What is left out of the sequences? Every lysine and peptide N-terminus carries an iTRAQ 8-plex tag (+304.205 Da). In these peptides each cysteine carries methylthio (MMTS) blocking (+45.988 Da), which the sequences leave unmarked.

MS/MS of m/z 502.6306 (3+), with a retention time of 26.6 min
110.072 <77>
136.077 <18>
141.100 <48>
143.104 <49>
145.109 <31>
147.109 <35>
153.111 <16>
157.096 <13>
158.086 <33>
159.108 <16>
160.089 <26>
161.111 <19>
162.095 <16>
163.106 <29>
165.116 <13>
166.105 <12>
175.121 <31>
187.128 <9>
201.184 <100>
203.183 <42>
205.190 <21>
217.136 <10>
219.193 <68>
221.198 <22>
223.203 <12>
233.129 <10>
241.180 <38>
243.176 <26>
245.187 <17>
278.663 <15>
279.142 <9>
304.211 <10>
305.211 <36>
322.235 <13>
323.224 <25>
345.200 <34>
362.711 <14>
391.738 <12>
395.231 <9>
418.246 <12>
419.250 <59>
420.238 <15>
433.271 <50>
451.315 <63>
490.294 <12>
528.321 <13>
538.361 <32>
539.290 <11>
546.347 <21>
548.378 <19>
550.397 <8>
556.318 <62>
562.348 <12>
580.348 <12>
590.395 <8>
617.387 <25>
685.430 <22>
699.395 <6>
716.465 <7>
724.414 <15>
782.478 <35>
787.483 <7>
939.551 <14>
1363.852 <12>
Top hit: NHPAPFSK (0.95)
Mods: only the fixed ones
Theoretical neutral mass: 1504.8612 Da
Explained intensity: 28%
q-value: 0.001
From protein: Heat shock 70 kDa protein 4L (HSPA4L, O95757)
Protein positions: 423-430
Precursor neutral mass: 1504.870 Da
Order not shown by the fragments: P3-A4
Fragment ions: Imm-H (110.07), b2++ (278.66), b4++ (362.71), y4++ (391.74), y5-H2O++ (418.25), b1 (419.25), y1 (451.32), a2 (528.32), y2 (538.36), b2-NH3 (539.29), b2 (556.32), y3 (685.43), b4 (724.41), y4 (782.48)

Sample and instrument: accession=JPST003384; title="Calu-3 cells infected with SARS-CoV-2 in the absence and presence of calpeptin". Organism of origin: Homo sapiens. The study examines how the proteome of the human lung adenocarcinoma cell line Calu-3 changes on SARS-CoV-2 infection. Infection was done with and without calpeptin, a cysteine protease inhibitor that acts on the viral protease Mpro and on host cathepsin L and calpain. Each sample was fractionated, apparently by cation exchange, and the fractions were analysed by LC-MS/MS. Sample details: strain: Calu-3; material: cells. The digestion used trypsin. The instrument was TripleTOF 5600.